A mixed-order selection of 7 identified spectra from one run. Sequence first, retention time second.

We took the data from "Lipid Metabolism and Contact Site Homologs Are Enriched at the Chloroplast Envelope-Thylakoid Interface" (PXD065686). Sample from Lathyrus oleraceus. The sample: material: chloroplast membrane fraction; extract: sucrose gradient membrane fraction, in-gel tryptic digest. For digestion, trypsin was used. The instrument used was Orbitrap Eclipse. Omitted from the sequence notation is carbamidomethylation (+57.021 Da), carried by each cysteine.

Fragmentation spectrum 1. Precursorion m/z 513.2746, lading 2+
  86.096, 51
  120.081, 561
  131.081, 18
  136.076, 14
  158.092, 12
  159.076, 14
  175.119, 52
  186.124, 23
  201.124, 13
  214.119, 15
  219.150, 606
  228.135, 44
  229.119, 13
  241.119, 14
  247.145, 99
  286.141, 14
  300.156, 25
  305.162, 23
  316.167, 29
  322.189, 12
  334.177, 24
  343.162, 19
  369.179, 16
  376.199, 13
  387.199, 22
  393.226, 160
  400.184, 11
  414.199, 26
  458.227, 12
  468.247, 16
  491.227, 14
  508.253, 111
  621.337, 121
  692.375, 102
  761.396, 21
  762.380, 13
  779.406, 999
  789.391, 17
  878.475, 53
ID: FVSAIDAFR
Assignment confidence: 0.99
Close rivals: none
Peak assignments:
175.119	y1
322.189	y2
393.226	y3
508.253	y4
621.337	y5
692.375	y6
779.406	y7
878.475	y8
247.145	b2
334.177	b3
158.092	y1-17
305.162	y2-17
376.199	y3-17
491.227	y4-17
761.396	y7-18
762.380	y7-17
316.167	b3-18
219.150	a2
131.081	SA-28 internal
159.076	SA internal
201.124	ID-28 internal
229.119	ID internal
300.156	AID internal
86.096	immonium L/I
120.081	immonium F
tR = 67.8 min

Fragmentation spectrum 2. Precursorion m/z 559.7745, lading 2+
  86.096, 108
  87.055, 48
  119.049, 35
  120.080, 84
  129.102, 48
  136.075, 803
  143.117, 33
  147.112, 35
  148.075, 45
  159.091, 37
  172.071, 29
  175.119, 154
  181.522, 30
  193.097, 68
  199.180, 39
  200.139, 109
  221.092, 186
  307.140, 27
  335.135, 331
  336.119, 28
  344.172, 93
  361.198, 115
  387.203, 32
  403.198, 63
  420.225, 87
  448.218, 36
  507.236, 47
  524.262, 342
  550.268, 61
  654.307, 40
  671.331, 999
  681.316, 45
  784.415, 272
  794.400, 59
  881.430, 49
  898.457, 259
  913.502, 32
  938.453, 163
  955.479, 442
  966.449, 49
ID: YGNIFYWR
Assignment confidence: 0.99
Close rivals: none
Peak assignments:
175.119	y1
361.198	y2
524.262	y3
671.331	y4
784.415	y5
898.457	y6
955.479	y7
221.092	b2
335.135	b3
448.218	b4
344.172	y2-17
507.236	y3-17
654.307	y4-17
881.430	y6-17
938.453	y7-17
193.097	a2
307.140	a3
420.225	a4
172.071	GN internal
86.096	immonium L/I
87.055	immonium N
120.080	immonium F
136.075	immonium Y
159.091	immonium W
tR = 77.2 min

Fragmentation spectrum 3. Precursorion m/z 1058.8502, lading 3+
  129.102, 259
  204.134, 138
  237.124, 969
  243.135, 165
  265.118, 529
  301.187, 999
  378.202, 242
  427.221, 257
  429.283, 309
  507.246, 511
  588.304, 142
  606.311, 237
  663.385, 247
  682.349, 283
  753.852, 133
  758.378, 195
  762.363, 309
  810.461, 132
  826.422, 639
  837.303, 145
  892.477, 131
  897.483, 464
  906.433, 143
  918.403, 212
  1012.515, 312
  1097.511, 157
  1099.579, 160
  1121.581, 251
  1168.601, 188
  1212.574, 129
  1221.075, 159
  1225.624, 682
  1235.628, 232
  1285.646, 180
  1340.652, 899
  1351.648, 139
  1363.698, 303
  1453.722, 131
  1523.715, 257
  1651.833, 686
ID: TYLEVKGTGTANQCPTIDGGVDSFSFKPGK
Assignment confidence: 0.99
Close rivals: none
Peak assignments:
204.134	y2
301.187	y3
429.283	y4
663.385	y6
897.483	y8
1012.515	y9
1168.601	y11
1225.624	y12
1340.652	y13
1453.722	y14
1651.833	y16
826.422	y16^2+
906.433	y17^2+
1221.075	y24^2+
265.118	b2
378.202	b3
507.246	b4
606.311	b5
892.477	b8
1121.581	b11
1235.628	b12
1363.698	b13
682.349	b13^2+
1523.715	b14
762.363	b14^2+
129.102	y1-18
1212.574	y24-17^2+
588.304	b5-18
753.852	b14-17^2+
237.124	a2
243.135	LE internal
427.221	PTID internal
tR = 73.2 min

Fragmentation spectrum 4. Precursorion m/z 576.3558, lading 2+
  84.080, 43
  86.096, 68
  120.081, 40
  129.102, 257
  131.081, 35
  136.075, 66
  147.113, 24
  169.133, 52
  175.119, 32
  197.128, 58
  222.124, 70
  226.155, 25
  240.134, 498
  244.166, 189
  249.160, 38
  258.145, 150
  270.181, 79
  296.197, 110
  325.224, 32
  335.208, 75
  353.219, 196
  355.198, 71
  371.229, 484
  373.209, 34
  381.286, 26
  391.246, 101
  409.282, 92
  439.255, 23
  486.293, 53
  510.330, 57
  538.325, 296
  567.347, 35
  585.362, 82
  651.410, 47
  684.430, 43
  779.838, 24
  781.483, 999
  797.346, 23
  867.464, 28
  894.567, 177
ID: EKIPVVLEPK
Assignment confidence: 0.99
Close rivals: none
Peak assignments:
147.113	y1
244.166	y2
373.209	y3
486.293	y4
585.362	y5
684.430	y6
781.483	y7
391.246	y7^2+
894.567	y8
258.145	b2
371.229	b3
567.347	b5
129.102	y1-18
226.155	y2-18
355.198	y3-18
240.134	b2-18
353.219	b3-18
169.133	PV-28 internal
197.128	PV internal
296.197	PVV internal
409.282	IPVV internal
439.255	VLEP internal
538.325	PVVLE internal
84.080	immonium K-17
86.096	immonium L/I
tR = 44.7 min

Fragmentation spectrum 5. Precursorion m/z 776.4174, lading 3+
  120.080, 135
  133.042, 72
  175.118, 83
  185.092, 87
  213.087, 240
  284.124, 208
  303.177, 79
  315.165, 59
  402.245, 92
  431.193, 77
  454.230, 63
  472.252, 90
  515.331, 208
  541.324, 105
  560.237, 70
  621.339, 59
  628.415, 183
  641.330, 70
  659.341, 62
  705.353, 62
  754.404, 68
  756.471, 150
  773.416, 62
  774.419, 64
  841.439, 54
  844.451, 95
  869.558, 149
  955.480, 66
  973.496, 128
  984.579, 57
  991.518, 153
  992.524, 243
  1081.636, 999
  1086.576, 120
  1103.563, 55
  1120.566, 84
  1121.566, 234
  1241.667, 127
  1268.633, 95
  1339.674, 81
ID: IGGSTATALSNLCPDLQIIVAGR
Assignment confidence: 0.99
Close rivals: none
Peak assignments:
175.118	y1
303.177	y3
402.245	y4
515.331	y5
628.415	y6
756.471	y7
869.558	y8
984.579	y9
1081.636	y10
541.324	y10^2+
1241.667	y11
621.339	y11^2+
315.165	b4
659.341	b8
973.496	b11
1086.576	b12
641.330	b8-18
754.404	b9-18
841.439	b10-18
955.480	b11-18
185.092	PD-28 internal
213.087	PD internal
454.230	PDLQ internal
133.042	immonium C(cam)
tR = 104.8 min

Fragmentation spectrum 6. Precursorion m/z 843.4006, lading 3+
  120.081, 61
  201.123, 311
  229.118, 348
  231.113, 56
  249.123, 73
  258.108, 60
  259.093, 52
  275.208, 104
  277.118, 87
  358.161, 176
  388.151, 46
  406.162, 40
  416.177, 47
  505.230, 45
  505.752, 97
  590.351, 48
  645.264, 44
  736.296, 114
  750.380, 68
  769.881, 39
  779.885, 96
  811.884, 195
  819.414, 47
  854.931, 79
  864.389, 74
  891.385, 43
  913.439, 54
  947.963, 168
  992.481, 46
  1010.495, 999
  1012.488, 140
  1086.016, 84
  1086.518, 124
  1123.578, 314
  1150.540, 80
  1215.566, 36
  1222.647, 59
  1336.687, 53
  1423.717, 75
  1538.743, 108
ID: VEEFEGEAVDSNVLPYCSIDKK
Assignment confidence: 0.99
Close rivals: none
Peak assignments:
275.208	y2
590.351	y5
750.380	y6
913.439	y7
1010.495	y8
505.752	y8^2+
1123.578	y9
1222.647	y10
1336.687	y11
1423.717	y12
1538.743	y13
769.881	y13^2+
819.414	y14^2+
854.931	y15^2+
947.963	y17^2+
1012.488	y18^2+
1086.016	y19^2+
1150.540	y20^2+
229.118	b2
358.161	b3
505.230	b4
992.481	y8-18
201.123	a2
249.123	EF-28 internal
258.108	GEA internal
259.093	EE internal
277.118	EF internal
388.151	EEF-18 internal
406.162	EEF internal
416.177	VDSN internal
736.296	PYCSID internal
120.081	immonium F
1086.518	y19^2+ isotope
tR = 73.9 min

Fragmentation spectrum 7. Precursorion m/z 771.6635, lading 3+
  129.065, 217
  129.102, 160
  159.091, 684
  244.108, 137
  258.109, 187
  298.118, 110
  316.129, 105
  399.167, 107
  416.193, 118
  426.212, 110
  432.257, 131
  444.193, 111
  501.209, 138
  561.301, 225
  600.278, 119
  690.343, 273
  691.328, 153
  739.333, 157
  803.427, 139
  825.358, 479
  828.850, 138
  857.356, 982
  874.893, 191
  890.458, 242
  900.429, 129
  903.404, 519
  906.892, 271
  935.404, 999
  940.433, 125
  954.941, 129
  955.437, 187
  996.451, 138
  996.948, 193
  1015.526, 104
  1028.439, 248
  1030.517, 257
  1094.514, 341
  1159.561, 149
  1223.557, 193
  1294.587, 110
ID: GAEWGVGDCSAEGM[Oxidation]SIEEREK
Assignment confidence: 0.99
Close rivals: none
Peak assignments:
432.257	y3
561.301	y4
690.343	y5
803.427	y6
890.458	y7
1094.514	y9
1223.557	y10
1294.587	y11
828.850	y14^2+
857.356	y15^2+
906.892	y16^2+
935.404	y17^2+
1028.439	y18^2+
129.065	b2
258.109	b3
444.193	b4
501.209	b5
600.278	b6
129.102	y1-18
1030.517	y9-64
1159.561	y10-64
825.358	y15-64^2+
874.893	y16-64^2+
903.404	y17-64^2+
416.193	a4
244.108	WG internal
298.118	EW-18 internal
316.129	EW internal
159.091	immonium W
tR = 48.4 min